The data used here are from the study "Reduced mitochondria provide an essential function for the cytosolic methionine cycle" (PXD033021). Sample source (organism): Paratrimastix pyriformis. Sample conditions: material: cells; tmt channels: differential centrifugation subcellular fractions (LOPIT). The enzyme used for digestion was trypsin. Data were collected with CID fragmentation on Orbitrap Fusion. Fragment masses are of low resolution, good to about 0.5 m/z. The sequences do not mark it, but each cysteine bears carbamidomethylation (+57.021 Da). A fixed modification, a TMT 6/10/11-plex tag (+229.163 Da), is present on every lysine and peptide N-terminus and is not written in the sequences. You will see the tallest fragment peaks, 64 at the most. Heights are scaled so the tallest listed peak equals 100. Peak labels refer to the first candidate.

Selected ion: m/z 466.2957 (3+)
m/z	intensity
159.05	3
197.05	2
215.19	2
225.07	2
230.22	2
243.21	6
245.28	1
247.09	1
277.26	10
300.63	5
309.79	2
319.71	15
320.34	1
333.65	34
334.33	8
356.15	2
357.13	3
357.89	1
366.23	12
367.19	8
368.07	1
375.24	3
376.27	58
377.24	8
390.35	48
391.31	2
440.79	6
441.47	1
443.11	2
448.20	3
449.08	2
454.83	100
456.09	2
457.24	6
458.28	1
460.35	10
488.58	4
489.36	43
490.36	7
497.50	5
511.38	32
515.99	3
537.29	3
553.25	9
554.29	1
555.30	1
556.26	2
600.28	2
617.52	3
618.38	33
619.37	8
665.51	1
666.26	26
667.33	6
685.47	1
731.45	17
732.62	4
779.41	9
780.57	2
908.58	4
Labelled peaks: 376.27 y1 +K, 489.36 y2 +L, 618.38 y3 +E, 731.45 y4 +L, 366.23 y4^2, 515.99 y6^2 +WL, 553.25 b2 +HW, 277.26 b2^2, 666.26 b3 +L, 333.65 b3^2, 779.41 b4 +L, 390.35 b4^2, 908.58 b5 +E, 454.83 b5^2, 511.38 b6^2 +L, 460.35 p-18^3, 159.05 immonium W, 377.24 y1 isotope, 490.36 y2 isotope, 554.29 b2 isotope, 619.37 y3 isotope, 667.33 b3 isotope, 732.62 y4 isotope, 780.57 b4 isotope
Possible sequences:
1) HWLLELK (0.99)
Modified residues: only the fixed ones
Formula: C62[13C]8H111N13[15N]2O14
Monoisotopic mass: 1395.8644 Da
Share of listed intensity explained: 81%
Cleavages seen: 6 of 6
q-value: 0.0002
Taxon: Paratrimastix pyriformis
Neutral mass: 1395.865 Da
Stretches of unproven order: none